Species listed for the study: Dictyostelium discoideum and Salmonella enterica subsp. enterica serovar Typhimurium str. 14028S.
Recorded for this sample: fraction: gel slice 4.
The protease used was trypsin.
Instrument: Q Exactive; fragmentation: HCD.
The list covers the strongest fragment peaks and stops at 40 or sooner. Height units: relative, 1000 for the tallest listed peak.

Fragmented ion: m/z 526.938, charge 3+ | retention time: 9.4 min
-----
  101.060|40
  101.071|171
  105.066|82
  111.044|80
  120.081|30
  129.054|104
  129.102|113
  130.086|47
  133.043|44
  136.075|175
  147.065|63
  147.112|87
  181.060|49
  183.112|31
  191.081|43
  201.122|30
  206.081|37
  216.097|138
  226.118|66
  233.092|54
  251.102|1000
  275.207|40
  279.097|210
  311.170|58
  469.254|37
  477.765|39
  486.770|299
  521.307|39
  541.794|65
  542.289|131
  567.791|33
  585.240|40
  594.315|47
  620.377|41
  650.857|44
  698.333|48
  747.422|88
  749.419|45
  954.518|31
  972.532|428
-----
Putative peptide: DYLSQPQTEEIKK
Confidence: 99%
Theoretical neutral mass: 1577.7937 Da
Intensity explained: 78%
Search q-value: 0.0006
Taxon: Dictyostelium discoideum
Measured neutral mass: 1577.792 Da
Residues whose order the peaks leave open: D1-Y2, S4-Q5, P6-Q7, T8-I11
Annotation: 101.071 is Q immonium; 129.102 is y1-18; 130.086 is y1-17; 136.075 is Y immonium; 147.112 is y1; 183.112 is internal LS-18; 201.122 is internal LS; 216.097 is internal SQ; 226.118 is internal QP; 251.102 is a2; 275.207 is y2; 279.097 is b2; 477.765 is y8-18(2+); 486.770 is y8(2+); 541.794 is y9-18(2+); 542.289 is y9-17(2+); 594.315 is y10(2+); 650.857 is y11(2+); 698.333 is internal PQTEEI; 747.422 is y6; 954.518 is y8-18; 972.532 is y8